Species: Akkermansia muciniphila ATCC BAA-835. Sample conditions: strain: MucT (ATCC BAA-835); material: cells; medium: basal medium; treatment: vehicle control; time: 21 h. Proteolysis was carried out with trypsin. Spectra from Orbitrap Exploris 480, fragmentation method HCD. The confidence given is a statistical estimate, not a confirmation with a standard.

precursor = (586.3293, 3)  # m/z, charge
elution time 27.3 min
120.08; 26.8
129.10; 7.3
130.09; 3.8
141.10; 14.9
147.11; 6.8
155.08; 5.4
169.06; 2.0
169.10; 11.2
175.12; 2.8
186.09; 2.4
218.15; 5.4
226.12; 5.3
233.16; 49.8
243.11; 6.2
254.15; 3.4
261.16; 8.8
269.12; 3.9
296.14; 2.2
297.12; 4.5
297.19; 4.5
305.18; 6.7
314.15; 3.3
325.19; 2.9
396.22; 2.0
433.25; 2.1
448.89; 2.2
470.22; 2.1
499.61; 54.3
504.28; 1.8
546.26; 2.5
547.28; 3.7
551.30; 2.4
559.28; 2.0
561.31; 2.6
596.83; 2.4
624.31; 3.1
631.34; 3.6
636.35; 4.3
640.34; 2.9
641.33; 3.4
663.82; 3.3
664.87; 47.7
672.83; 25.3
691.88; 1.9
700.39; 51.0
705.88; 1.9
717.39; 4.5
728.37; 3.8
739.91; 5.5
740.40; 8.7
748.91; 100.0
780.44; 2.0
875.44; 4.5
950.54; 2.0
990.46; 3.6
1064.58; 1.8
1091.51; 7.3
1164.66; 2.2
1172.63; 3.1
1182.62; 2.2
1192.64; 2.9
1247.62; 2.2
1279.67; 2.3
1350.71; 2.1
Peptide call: FIPAGVAIRDGINGASAK (prob. 0.99)
Modifications: none | Chemical formula: C78H129N23O23 | Cleavages seen: 12 of 17 | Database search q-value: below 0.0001 | From protein: Sulfatase (Amuc_0121, B2ULS2) | Protein's organism: Akkermansia muciniphila | Order not shown by the fragments: F1-I2, I8-D10, G11-I12, G14-A15
Peak annotations: immonium F at 120.08, y1-H2O+ at 129.10, y1-NH3+ at 130.09, int PA-CO at 141.10, y1+ at 147.11, int PA at 169.10, y2+ at 218.15, int PAG at 226.12, a2+ at 233.16, b2+ at 261.16, y3+ at 305.18, int PAGV at 325.19, int PAGVA at 396.22, y5+ at 433.25, y16+++ at 499.61, y6+ at 547.28, y11++ at 551.30, y13++ at 636.35, y14++ at 664.87, y15-NH3++ at 691.88, y15++ at 700.39, y8+ at 717.39, y16-H2O++ at 739.91, y16-NH3++ at 740.40, y16++ at 748.91, y12+ at 1172.63
Looks chimeric with: ANGAVPGVTDFSHTLDR, 3+, precursor 586.29. Ions: y1+ at 175.12, b2+ at 186.09, b3+ at 243.11, b4+ at 314.15, y4+ at 504.28, y5+ at 641.33, y6+ at 728.37, y7+ at 875.44, y8+ at 990.46, y9+ at 1091.51